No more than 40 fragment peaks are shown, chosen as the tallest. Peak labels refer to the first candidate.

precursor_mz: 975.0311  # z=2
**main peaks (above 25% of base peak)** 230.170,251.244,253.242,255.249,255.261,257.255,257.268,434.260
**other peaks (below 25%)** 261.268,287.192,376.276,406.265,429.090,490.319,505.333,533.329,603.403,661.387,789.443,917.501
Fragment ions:
tag ion	230.170
b1	287.192
y1	376.276
a2	406.265
b2	434.260
y2	490.319
a3	505.333
b3	533.329
y3	603.403
b4	661.387
b5	789.443
b6	917.501
Sequence: [TMT6plex]-GFVQQQANEDLNK[TMT6plex] 99%
Formula: C79[13C]8H139N21[15N]2O27
Bonds covered: 9 of 12
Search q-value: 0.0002
Protein match: Indoleamine 2,3-dioxygenase 1 (A0A3Q2CRU4)
Taxon: Cyprinodon variegatus
Order not fixed by the main ion series: A7-D10

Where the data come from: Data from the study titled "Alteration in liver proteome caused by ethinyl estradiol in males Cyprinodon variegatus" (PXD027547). The sample was taken from Cyprinodon variegatus. Sample details: run type: fraction series; material: liver; sex: male; TMT mix: 5 ethinyl estradiol 100 ng/L pools and 5 solvent control (DMSO) pools; time: 7 days exposure. Digestion protease: trypsin. Spectra were acquired on LTQ Orbitrap Elite.